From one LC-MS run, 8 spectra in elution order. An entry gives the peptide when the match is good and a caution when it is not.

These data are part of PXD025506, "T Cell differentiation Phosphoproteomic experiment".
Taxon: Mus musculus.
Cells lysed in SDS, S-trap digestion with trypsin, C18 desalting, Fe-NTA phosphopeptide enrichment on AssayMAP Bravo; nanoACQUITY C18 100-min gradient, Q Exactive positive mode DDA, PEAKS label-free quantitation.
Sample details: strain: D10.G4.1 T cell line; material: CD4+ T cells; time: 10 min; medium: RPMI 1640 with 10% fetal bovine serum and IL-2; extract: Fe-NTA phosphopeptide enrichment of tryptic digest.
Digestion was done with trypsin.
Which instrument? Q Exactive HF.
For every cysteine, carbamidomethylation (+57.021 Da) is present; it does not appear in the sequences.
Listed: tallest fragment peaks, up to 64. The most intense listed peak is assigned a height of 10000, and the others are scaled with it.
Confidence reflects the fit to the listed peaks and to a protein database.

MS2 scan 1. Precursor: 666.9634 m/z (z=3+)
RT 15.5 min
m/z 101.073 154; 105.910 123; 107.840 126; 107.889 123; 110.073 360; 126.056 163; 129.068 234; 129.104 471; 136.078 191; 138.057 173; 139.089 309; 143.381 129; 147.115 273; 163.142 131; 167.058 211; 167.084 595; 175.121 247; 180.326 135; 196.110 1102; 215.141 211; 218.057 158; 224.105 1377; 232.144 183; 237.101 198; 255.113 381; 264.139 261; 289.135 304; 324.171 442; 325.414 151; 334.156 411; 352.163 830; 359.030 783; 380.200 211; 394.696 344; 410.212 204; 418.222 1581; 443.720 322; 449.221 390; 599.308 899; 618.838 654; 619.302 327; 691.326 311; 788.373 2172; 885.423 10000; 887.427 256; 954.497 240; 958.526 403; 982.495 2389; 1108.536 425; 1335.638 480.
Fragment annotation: -
Top candidate: no confident match

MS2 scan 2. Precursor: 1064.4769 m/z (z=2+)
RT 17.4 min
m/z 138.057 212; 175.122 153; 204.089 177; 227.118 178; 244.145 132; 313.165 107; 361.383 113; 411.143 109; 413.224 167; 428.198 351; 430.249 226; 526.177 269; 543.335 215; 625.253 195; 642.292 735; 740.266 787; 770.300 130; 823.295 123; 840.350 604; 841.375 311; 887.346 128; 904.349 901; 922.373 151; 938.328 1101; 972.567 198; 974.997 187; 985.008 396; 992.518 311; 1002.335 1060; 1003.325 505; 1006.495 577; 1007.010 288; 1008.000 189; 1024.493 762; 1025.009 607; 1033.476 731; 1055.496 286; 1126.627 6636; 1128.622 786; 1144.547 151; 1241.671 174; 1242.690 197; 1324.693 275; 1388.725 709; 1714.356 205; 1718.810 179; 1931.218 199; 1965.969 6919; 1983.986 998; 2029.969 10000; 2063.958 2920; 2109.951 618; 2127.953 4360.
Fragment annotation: {"175.122": "y1", "430.249": "y4", "543.335": "y5", "972.567": "y10", "1126.627": "y12", "1241.671": "y13", "1388.725": "y14", "244.145": "b2", "411.143": "b3", "526.177": "b4", "625.253": "b5", "740.266": "b6", "1002.335": "b8", "413.224": "y4-NH3", "227.118": "b2-NH3", "313.165": "b3-H3PO4", "428.198": "b4-H3PO4", "642.292": "b6-H3PO4", "904.349": "b8-H3PO4", "1055.496": "p-H2O++"}
Top candidate: SRS(+79.97)DVDM(+15.99)DPGSATAVLGPTR
Assignment confidence: 0.85
Lower-ranked matches: n/a

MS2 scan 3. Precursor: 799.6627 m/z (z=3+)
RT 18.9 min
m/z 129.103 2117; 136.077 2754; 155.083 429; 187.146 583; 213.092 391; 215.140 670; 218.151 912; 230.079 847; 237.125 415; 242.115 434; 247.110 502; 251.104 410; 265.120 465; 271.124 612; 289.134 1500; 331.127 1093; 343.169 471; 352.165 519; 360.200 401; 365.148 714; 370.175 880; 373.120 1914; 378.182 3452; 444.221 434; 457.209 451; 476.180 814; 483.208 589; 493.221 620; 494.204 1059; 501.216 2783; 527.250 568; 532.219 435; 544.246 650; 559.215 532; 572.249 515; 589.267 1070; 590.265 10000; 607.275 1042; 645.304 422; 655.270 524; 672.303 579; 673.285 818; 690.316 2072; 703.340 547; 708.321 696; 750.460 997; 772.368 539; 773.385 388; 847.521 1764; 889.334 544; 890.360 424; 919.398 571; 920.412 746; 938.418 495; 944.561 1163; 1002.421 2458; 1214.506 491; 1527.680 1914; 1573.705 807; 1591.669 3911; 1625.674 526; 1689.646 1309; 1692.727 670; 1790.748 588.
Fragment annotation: {"218.151": "y2", "378.182": "y3", "247.110": "y4++", "590.265": "y5", "703.340": "y6", "1689.646": "y15", "230.079": "b3", "607.275": "b6", "708.321": "b7", "572.249": "y5-H2O", "343.169": "y6-H2O++", "772.368": "y7-H3PO4", "919.398": "y8-H3PO4", "1591.669": "y15-H3PO4", "1692.727": "y16-H3PO4", "476.180": "b5-H2O", "589.267": "b6-H2O", "690.316": "b7-H2O", "155.083": "PG internal", "187.146": "TL-CO internal", "215.140": "TL internal", "237.125": "YT-CO internal", "242.115": "PGS internal", "265.120": "YT internal", "289.134": "CK internal", "370.175": "PGSQ internal", "373.120": "PDC internal", "457.209": "PGSQS internal", "501.216": "PDCK internal", "136.077": "Y immonium"}
Top candidate: GGDYTLTPGSQSSEM(+15.99)S(+79.97)LPDCKA
Assignment confidence: 0.75
Lower-ranked matches: GGDYTLTPGSQSS(+79.97)EM(+15.99)SLPDCKA (0.05); GGDYTLTPGSQS(+79.97)SEM(+15.99)SLPDCKA (0.05)

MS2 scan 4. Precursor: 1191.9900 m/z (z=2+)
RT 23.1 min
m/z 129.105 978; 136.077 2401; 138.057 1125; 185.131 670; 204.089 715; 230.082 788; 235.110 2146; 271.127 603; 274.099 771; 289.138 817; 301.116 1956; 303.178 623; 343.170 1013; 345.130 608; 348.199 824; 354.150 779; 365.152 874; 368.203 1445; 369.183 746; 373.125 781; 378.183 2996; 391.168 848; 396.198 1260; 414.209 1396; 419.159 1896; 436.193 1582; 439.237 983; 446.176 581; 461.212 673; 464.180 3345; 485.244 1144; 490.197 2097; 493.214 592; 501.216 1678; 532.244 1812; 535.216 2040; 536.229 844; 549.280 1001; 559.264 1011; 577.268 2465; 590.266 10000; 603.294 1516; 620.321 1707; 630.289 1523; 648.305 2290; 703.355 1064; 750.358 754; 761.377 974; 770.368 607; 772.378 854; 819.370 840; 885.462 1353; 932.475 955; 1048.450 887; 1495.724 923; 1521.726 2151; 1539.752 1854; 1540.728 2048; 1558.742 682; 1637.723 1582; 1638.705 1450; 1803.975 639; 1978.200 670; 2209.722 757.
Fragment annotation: {"378.183": "y3", "493.214": "y4", "590.266": "y5", "703.355": "y6", "230.082": "b3", "464.180": "b5", "577.268": "b6", "648.305": "b7", "772.378": "y7-H3PO4", "885.462": "y8-H3PO4", "1637.723": "y15-H3PO4", "819.370": "y15-H3PO4++", "446.176": "b5-H2O", "559.264": "b6-H2O", "630.289": "b7-H2O", "501.216": "PDCK internal", "136.077": "Y immonium"}
Top candidate: GGDYALAPGS(+79.97)QTSDLS(+79.97)LPDCKA
Assignment confidence: 0.40
Lower-ranked matches: GGDYALAPGSQTS(+79.97)DLS(+79.97)LPDCKA (0.25); GGDYALAPGSQT(+79.97)SDLS(+79.97)LPDCKA (0.20)

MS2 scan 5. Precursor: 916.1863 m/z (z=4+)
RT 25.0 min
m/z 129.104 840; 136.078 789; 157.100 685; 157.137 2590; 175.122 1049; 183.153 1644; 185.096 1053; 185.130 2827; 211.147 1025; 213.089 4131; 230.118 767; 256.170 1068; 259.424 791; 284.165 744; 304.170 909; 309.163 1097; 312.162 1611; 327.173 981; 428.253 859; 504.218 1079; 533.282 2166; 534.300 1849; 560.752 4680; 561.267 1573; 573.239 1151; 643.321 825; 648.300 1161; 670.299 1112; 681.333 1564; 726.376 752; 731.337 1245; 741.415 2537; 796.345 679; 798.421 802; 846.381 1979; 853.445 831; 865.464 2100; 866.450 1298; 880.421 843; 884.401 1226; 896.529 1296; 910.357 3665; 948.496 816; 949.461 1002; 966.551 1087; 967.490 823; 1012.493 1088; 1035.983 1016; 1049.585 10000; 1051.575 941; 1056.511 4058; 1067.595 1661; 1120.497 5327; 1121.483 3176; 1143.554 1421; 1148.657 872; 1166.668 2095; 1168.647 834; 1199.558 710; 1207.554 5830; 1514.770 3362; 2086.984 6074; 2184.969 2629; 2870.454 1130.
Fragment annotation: {"175.122": "y1", "304.170": "y2", "533.282": "y4", "648.300": "y5", "910.357": "y7", "1120.497": "y9", "560.752": "y9++", "1207.554": "y10", "2184.969": "y19", "185.130": "b2", "256.170": "b3", "741.415": "b7", "966.551": "b9", "1067.595": "b10", "534.300": "b10++", "1166.668": "b11", "731.337": "y6-CH4SO", "1056.511": "y9-CH4SO", "2086.984": "y19-H3PO4", "1199.558": "y22-H3PO4++", "948.496": "b9-H2O", "1049.585": "b10-H2O", "1148.657": "b11-H2O", "157.137": "a2", "284.165": "VPS internal", "428.253": "ALKD internal"}
Top candidate: LAALKDEPQTVPDVPSFGDS(+79.97)PPLSPIDM(+15.99)DTQER
Assignment confidence: 0.70
Lower-ranked matches: LAALKDEPQTVPDVPS(+79.97)FGDSPPLSPIDM(+15.99)DTQER (0.15)

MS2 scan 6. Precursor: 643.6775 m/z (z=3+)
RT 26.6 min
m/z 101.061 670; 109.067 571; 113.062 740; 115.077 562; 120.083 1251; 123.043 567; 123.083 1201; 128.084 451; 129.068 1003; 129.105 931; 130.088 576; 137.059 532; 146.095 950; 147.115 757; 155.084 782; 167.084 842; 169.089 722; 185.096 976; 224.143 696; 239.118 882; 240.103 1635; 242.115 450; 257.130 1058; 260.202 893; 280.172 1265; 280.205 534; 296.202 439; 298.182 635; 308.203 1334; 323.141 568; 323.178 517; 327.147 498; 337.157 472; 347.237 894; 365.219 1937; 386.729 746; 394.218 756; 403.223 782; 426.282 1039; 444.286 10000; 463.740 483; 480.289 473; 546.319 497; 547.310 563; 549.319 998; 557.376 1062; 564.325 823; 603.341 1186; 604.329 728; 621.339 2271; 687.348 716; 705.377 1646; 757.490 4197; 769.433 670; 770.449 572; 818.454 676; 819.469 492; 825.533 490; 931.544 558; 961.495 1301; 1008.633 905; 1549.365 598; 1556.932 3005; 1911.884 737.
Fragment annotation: {"147.115": "y1", "260.202": "y2", "347.237": "y3", "444.286": "y4", "557.376": "y5", "757.490": "y7", "257.130": "b2", "564.325": "b5", "621.339": "b6", "129.105": "y1-H2O", "130.088": "y1-NH3", "426.282": "y4-H2O", "239.118": "b2-H2O", "240.103": "b2-NH3", "337.157": "b3-NH3", "546.319": "b5-H2O", "603.341": "b6-H2O", "961.495": "b10-H3PO4", "298.182": "SLP internal", "365.219": "PPLG internal"}
Top candidate: QQPPLGPS(+79.97)SSLLSLPSLK
Assignment confidence: 0.35
Lower-ranked matches: QQPPLGPSS(+79.97)SLLSLPSLK (0.35); QQPPLGPSSS(+79.97)LLSLPSLK (0.15)

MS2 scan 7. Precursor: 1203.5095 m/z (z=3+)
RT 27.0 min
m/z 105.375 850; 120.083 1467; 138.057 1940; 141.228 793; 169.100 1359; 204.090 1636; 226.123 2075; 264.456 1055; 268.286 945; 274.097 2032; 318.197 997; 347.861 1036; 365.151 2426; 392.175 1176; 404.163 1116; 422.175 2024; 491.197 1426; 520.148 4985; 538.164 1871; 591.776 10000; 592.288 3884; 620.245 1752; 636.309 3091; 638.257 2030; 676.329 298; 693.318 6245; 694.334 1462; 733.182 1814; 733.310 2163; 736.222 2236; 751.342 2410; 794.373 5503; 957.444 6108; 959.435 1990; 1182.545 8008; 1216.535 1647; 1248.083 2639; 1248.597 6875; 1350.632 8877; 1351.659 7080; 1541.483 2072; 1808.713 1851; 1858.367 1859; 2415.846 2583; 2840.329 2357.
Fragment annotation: {"392.175": "y3", "636.309": "y5", "693.318": "y6", "794.373": "y7", "957.444": "y8", "1182.545": "y10", "591.776": "y10++", "1350.632": "y12", "1248.083": "y24++", "538.164": "b5", "520.148": "b5-H2O", "736.222": "b7-H2O", "169.100": "PA internal", "226.123": "PQ internal", "120.083": "F immonium"}
Top candidate: (-17.03)-QTS(+79.97)TGSELCSPGPGSGSFLEESPAPQYTGPFCGR
Assignment confidence: 0.30
Lower-ranked matches: (-17.03)-QT(+79.97)STGSELCSPGPGSGSFLEESPAPQYTGPFCGR (0.15); (-17.03)-QTST(+79.97)GSELCSPGPGSGSFLEESPAPQYTGPFCGR (0.05)

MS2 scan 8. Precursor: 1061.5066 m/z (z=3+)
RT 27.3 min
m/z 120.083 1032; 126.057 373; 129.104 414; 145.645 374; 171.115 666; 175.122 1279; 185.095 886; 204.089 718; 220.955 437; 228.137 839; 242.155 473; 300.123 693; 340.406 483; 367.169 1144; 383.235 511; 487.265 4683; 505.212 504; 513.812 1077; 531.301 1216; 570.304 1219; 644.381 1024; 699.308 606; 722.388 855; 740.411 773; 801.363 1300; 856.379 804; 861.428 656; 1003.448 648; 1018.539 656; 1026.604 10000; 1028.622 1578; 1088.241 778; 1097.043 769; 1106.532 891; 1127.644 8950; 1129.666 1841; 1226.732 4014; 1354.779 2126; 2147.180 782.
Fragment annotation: {"175.122": "y1", "531.301": "y4", "644.381": "y5", "1026.604": "y9", "513.812": "y9++", "1127.644": "y10", "1226.732": "y11", "1354.779": "y12", "171.115": "VA internal", "185.095": "PS internal", "228.137": "VQ internal", "242.155": "LQ internal", "383.235": "PTAL internal"}
Top candidate: GSASES(+79.97)PSASVAEATTTDVQVTPTALLQLDR
Assignment confidence: 0.30
Lower-ranked matches: GSAS(+79.97)ESPSASVAEATTTDVQVTPTALLQLDR (0.10); GS(+79.97)ASESPSASVAEATTTDVQVTPTALLQLDR (0.05)